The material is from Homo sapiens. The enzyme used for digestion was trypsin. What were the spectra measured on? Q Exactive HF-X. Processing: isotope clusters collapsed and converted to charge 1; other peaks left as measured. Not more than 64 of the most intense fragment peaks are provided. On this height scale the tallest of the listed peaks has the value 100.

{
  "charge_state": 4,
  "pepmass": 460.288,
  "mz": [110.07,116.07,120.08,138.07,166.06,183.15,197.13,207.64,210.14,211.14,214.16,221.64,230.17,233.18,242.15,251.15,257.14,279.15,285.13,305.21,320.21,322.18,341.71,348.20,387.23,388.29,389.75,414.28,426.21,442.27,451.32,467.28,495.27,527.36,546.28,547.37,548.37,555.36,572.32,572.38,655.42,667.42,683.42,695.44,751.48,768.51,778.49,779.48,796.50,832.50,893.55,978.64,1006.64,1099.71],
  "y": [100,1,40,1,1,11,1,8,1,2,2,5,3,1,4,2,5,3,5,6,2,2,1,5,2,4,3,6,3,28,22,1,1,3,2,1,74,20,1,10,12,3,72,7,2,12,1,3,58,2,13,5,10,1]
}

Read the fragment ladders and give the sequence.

With m/z 460.288 and charge 4+, the precursor has a neutral mass of 1837.123 Da.

y series, read from the C-terminus, beginning at water plus a proton (19.018):
y1 451.32: +432.30 = K(+304.21)
y2 548.37: +97.05 = P
y3 695.44: +147.07 = F
y4 832.50: +137.06 = H
Going from the last y ion to the whole peptide (MH+): 1005.63 = a gap that this step does not resolve

For the b series, read from the N-terminus and start from a proton (1.007):
b1 442.27: +441.26 = H with the terminal +304.21
b2 555.36: +113.09 = L/I
b3 683.42: +128.06 = Q
b4 796.50: +113.08 = L/I
b5 893.55: +97.05 = P
b6 1006.64: +113.09 = L/I

Match: (+304.21)-HLQIPIHFPK(+304.21), calculated mass 1837.122 Da. The mass differences alone cannot distinguish L from I.

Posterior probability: 99%
Peak labels: 110.07: H immonium; 120.08: F immonium; 183.15: int. IP-CO; 211.14: int. IP; 214.16: int. LQ-CO; 221.64: b(1)++; 242.15: int. LQ; 251.15: int. IH; 257.14: int. HF-CO; 285.13: int. HF; 305.21: intact tag; 348.20: int. PIH; 389.75: b(4)-H2O++; 414.28: a(1)+; 442.27: b(1)+; 451.32: y(1)+; 495.27: int. PIHF; 527.36: a(2)+; 548.37: y(2)+; 555.36: b(2)+; 655.42: a(3)+; 683.42: b(3)+; 695.44: y(3)+; 768.51: a(4)+; 778.49: b(4)-H2O+; 779.48: b(4)-NH3+; 796.50: b(4)+; 832.50: y(4)+; 893.55: b(5)+; 978.64: a(6)+; 1006.64: b(6)+